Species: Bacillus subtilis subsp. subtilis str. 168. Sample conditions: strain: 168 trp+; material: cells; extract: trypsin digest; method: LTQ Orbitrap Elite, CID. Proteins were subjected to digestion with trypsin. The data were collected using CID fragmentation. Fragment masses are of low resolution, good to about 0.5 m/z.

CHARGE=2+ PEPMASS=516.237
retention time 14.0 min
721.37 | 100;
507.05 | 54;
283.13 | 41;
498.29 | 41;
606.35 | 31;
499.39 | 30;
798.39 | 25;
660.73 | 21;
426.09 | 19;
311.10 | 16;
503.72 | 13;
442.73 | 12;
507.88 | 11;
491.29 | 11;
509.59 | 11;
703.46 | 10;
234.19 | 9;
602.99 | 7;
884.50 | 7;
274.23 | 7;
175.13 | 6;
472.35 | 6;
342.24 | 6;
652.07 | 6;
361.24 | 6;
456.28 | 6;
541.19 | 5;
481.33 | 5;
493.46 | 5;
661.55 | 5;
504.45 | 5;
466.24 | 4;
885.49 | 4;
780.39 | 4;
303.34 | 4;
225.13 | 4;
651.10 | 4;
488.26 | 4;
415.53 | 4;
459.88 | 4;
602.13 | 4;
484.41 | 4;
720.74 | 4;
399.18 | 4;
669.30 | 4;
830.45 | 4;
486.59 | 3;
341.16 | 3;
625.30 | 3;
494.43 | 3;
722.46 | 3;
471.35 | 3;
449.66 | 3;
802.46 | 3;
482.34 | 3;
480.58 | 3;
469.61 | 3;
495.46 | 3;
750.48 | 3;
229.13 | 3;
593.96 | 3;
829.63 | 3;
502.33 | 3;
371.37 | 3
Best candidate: FYN(+0.98)DKESK
How sure: 0.99
Runners-up: none close
Mods: deamidation on N3 | Molecular formula: C46H66N10O17 | Calculated mass: 1030.4607 Da | Matched intensity: 53% | Backbone bonds with an ion: 6 of 7 | Protein match: Ribosome hibernation promotion factor (yvyD, P28368) | Residues: 45-52 | Observed mass: 1030.459 Da | Residues whose order the peaks leave open: S7-K8
Annotated peaks:
y2	234.19
a2	283.13
b2	311.10
b3	426.09
y7^2+	442.73
y4	491.29
precursor-18^2+	507.05
b4	541.19
y5	606.35
b5	669.30
y6	721.37
y6 13C	722.46
b6-18	780.39
b6	798.39
y7	884.50